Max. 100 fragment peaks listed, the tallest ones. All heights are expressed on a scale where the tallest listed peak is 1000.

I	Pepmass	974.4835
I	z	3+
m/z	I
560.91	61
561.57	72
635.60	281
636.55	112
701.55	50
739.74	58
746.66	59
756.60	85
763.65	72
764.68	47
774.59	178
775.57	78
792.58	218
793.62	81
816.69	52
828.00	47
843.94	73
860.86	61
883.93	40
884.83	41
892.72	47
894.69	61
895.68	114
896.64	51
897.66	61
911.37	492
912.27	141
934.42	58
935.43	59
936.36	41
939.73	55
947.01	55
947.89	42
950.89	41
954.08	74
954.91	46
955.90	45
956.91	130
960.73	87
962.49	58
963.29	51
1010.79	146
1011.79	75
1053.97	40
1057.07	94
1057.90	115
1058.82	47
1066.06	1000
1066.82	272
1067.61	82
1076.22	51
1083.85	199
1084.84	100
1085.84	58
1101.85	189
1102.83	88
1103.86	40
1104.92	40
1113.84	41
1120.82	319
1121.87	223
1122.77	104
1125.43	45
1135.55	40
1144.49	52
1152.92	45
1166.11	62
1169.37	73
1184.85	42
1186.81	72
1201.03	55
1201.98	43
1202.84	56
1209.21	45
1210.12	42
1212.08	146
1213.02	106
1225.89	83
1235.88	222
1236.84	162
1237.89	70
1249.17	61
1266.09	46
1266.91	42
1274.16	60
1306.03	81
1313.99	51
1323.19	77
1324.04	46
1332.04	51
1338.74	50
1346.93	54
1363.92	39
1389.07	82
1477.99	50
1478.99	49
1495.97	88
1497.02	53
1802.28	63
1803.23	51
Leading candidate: FVEESSLPLVTELNQDPEMQPFLMK
Confidence in the match: very strong
Mods: none
Elemental formula: C131H205N29O42S2
Calculated monoisotopic mass: 2920.4238 Da
Bonds covered: 12 of 24
Protein match: Protein disulfide-isomerase (SELMODRAFT_142613, D8R0G0)
Location: 232-256
Fragment ions:
- 635.60: y5
- 636.55: y5 iso1
- 739.74: y12++
- 746.66: y6-NH3
- 763.65: y6
- 774.59: b7-H2O
- 775.57: b7-H2O iso1
- 792.58: b7
- 793.62: b7 iso1
- 894.69: y7
- 911.37: y15++
- 960.73: y16++
- 1083.85: b10-H2O
- 1084.84: b10-H2O iso1
- 1101.85: b10
- 1102.83: b10 iso1
- 1120.82: y9
- 1121.87: y9 iso1
- 1184.85: b11-H2O
- 1202.84: b11
- 1235.88: y10
- 1236.84: y10 iso1
- 1332.04: b12
- 1363.92: y11
- 1477.99: y12
- 1478.99: y12 iso1

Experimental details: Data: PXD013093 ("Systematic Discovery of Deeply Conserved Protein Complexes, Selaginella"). Sample origin: Selaginella moellendorffii. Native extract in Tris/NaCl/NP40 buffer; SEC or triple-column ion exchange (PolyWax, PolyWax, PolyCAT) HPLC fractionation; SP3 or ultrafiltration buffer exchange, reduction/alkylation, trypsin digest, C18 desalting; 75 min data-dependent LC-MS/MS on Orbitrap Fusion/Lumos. The sample: run type: fraction series; material: green tissue; extract: native protein extract, size exclusion chromatography; fraction: SEC fraction 23. Peptides were produced with trypsin as the protease. Source instrument: Orbitrap Fusion Lumos. Fragment masses are of low resolution, good to about 0.5 m/z.